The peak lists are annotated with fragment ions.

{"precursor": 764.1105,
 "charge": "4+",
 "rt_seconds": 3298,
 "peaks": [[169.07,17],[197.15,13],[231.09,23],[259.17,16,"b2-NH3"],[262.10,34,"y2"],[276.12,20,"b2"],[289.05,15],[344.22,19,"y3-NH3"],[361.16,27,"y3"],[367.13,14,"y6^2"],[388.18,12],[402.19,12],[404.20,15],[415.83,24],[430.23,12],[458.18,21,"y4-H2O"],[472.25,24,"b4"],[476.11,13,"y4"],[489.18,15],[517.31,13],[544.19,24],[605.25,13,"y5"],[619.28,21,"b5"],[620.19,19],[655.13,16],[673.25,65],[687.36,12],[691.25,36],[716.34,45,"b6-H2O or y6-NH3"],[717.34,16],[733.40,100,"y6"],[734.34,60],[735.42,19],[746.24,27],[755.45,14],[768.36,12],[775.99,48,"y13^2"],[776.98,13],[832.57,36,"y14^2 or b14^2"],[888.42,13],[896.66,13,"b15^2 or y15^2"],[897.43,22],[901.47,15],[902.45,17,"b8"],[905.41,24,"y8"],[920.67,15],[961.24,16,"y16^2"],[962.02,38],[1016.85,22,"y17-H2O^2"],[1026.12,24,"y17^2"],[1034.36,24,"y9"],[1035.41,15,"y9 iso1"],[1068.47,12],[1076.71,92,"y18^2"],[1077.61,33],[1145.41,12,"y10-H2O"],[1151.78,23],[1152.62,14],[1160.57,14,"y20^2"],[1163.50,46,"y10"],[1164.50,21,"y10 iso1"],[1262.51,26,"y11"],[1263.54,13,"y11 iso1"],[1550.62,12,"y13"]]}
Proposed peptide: KFPVFN(deam)PATEEELC(cam)QVEEGDKEDVDK
Confidence: uncertain, 60%
Runners-up: KFPVFNPATEEELC(cam)QVEEGDKEDVDK via the M+1 peak (outside chance, 25%)
Measured neutral mass: 3052.413 Da

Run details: Source species: Homo sapiens. The protein sample was treated with trypsin for digestion. The fragmentation method was HCD, and the measurements were made on Orbitrap Fusion Lumos. Fragment tolerance: 0.5 m/z.